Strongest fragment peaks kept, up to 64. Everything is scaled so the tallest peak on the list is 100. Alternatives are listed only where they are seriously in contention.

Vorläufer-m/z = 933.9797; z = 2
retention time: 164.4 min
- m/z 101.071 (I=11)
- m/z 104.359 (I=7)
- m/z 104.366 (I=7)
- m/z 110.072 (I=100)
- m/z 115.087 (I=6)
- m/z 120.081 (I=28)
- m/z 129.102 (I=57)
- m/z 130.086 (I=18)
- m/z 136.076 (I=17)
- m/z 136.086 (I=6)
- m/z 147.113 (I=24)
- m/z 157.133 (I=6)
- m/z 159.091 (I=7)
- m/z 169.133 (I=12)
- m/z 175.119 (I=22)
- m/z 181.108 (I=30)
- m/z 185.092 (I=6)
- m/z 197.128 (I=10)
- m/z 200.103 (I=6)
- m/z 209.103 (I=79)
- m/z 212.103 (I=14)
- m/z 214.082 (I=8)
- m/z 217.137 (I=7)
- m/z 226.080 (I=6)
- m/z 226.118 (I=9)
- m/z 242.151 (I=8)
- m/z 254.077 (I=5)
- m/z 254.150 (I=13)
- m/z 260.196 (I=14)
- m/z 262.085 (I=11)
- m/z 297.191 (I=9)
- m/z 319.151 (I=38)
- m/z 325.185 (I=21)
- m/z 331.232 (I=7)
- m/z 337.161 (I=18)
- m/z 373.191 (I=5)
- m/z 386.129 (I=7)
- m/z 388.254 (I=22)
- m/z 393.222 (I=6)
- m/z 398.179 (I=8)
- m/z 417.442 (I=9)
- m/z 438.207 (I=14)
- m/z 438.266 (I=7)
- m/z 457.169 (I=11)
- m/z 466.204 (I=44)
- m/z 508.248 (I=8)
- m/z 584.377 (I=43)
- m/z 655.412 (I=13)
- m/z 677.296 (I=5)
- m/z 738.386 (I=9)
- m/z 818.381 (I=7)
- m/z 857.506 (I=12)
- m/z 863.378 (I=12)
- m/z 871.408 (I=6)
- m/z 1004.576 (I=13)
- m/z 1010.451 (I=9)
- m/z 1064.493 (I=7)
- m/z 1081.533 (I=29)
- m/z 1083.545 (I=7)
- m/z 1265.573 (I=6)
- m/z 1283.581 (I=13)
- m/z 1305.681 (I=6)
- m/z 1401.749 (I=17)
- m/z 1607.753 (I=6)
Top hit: HAQEPNWFTTAPVGALK
ID confidence: 99%
Bonds covered: 12 of 16; Measured neutral mass: 1865.945 Da
Assignments:
- m/z 101.071 (I=11) [Imm-Q]
- m/z 104.359 (I=7) [unknown]
- m/z 104.366 (I=7) [unknown]
- m/z 110.072 (I=100) [Imm-H]
- m/z 115.087 (I=6) [unknown]
- m/z 120.081 (I=28) [Imm-F]
- m/z 129.102 (I=57) [y1-18]
- m/z 130.086 (I=18) [y1-17]
- m/z 136.076 (I=17) [unknown]
- m/z 136.086 (I=6) [unknown]
- m/z 147.113 (I=24) [y1]
- m/z 157.133 (I=6) [unknown]
- m/z 159.091 (I=7) [Imm-W]
- m/z 169.133 (I=12) [int PV-28]
- m/z 175.119 (I=22) [unknown]
- m/z 181.108 (I=30) [a2]
- m/z 185.092 (I=6) [unknown]
- m/z 197.128 (I=10) [int PV]
- m/z 200.103 (I=6) [int AQ]
- m/z 209.103 (I=79) [b2]
- m/z 212.103 (I=14) [int PN]
- m/z 214.082 (I=8) [unknown]
- m/z 217.137 (I=7) [unknown]
- m/z 226.080 (I=6) [unknown]
- m/z 226.118 (I=9) [unknown]
- m/z 242.151 (I=8) [int GAL]
- m/z 254.077 (I=5) [unknown]
- m/z 254.150 (I=13) [int PVG]
- m/z 260.196 (I=14) [y2]
- m/z 262.085 (I=11) [unknown]
- m/z 297.191 (I=9) [unknown]
- m/z 319.151 (I=38) [b3-18]
- m/z 325.185 (I=21) [int APVG]
- m/z 331.232 (I=7) [y3]
- m/z 337.161 (I=18) [b3]
- m/z 373.191 (I=5) [unknown]
- m/z 386.129 (I=7) [unknown]
- m/z 388.254 (I=22) [y4]
- m/z 393.222 (I=6) [unknown]
- m/z 398.179 (I=8) [int PNW]
- m/z 417.442 (I=9) [unknown]
- m/z 438.207 (I=14) [a4]
- m/z 438.266 (I=7) [unknown]
- m/z 457.169 (I=11) [unknown]
- m/z 466.204 (I=44) [b4]
- m/z 508.248 (I=8) [unknown]
- m/z 584.377 (I=43) [y6]
- m/z 655.412 (I=13) [y7]
- m/z 677.296 (I=5) [b6]
- m/z 738.386 (I=9) [unknown]
- m/z 818.381 (I=7) [unknown]
- m/z 857.506 (I=12) [y9]
- m/z 863.378 (I=12) [b7]
- m/z 871.408 (I=6) [unknown]
- m/z 1004.576 (I=13) [y10]
- m/z 1010.451 (I=9) [b8]
- m/z 1064.493 (I=7) [unknown]
- m/z 1081.533 (I=29) [unknown]
- m/z 1083.545 (I=7) [unknown]
- m/z 1265.573 (I=6) [b11-18]
- m/z 1283.581 (I=13) [b11]
- m/z 1305.681 (I=6) [unknown]
- m/z 1401.749 (I=17) [y13]
- m/z 1607.753 (I=6) [b15]

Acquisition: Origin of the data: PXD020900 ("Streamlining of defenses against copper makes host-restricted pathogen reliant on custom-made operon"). The sample material stems from Bordetella bronchiseptica. Recorded for this sample: material: cells; medium: Stainer-Scholte medium. Cleavage enzyme: trypsin. The instrument used was Q Exactive.